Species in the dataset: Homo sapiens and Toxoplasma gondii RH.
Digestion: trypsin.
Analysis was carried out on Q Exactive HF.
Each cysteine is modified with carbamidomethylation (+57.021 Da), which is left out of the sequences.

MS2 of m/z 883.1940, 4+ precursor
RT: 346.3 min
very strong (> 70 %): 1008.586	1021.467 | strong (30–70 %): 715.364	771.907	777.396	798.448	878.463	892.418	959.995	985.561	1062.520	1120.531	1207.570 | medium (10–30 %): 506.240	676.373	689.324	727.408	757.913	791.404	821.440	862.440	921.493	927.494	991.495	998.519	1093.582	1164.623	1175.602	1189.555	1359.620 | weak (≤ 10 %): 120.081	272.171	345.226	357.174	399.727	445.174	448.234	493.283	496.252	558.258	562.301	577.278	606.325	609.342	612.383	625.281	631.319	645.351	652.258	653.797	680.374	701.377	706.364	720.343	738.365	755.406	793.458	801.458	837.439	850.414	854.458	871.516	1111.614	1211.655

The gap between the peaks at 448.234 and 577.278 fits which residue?
Subtraction gives 129.044, which matches the residue mass of glutamate (E) (129.043).

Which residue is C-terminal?
Arginine, i.e. R.

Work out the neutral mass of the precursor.
Applying (m/z − 1.00728) × 4 yields 3528.747 Da.

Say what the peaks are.
y3	448.23
y4	577.28
y6	777.40
y7	892.42
y8	1021.47
y9	1120.53
y10	1207.57
b6	645.35
b8	871.52
b9	985.56
b9^2	493.28
b11	1211.66
b11^2	606.33
b12^2	715.36
b13^2	771.91
b14^2	821.44
b15^2	878.46
b16^2	960.00
y10-H2O	1189.56
b12-H2O^2	706.36
int. PEW(+31.99)	445.17
int. PEW(+31.99)L	558.26
imm. F	120.08

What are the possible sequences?
1. AVVHTHLLNPEW(+31.99)LVNYFGSLSVEDSLECLR (probable, 90%)